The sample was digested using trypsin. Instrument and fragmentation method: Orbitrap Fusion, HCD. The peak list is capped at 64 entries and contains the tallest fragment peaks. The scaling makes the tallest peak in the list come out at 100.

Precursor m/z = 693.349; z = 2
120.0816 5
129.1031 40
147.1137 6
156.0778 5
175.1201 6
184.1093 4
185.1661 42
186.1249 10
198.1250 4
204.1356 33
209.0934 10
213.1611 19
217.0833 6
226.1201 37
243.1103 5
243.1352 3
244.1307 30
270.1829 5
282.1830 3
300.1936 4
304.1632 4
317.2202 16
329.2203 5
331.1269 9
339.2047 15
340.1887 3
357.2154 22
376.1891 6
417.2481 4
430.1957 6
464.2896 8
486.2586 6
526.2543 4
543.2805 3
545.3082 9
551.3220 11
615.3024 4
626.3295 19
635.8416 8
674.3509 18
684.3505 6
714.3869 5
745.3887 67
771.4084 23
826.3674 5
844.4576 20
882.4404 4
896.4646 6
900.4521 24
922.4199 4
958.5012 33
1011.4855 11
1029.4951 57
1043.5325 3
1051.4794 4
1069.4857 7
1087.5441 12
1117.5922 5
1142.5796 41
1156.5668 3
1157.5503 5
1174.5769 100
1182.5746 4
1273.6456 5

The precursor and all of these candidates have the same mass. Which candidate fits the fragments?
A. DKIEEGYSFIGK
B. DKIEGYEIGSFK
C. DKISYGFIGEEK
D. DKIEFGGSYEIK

DKIEEGYSFIGK, choice A.

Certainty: secure
Fragment matches: 120.0816 (imm(F)) | 129.1031 (y1-18) | 147.1137 (y1) | 186.1249 (y2-18) | 204.1356 (y2) | 226.1201 (b2-18) | 243.1352 (internal IE) | 244.1307 (b2) | 300.1936 (y3-17) | 317.2202 (y3) | 329.2203 (a3) | 339.2047 (b3-18) | 340.1887 (b3-17) | 357.2154 (b3) | 464.2896 (y4) | 486.2586 (b4) | 551.3220 (y5) | 615.3024 (b5) | 635.8416 (y11(2+)) | 684.3505 (precursor-18(2+)) | 714.3869 (y6) | 771.4084 (y7) | 882.4404 (y8-18) | 900.4521 (y8) | 922.4199 (b8) | 1011.4855 (y9-18) | 1029.4951 (y9) | 1051.4794 (b9-18) | 1069.4857 (b9) | 1142.5796 (y10) | 1182.5746 (b10)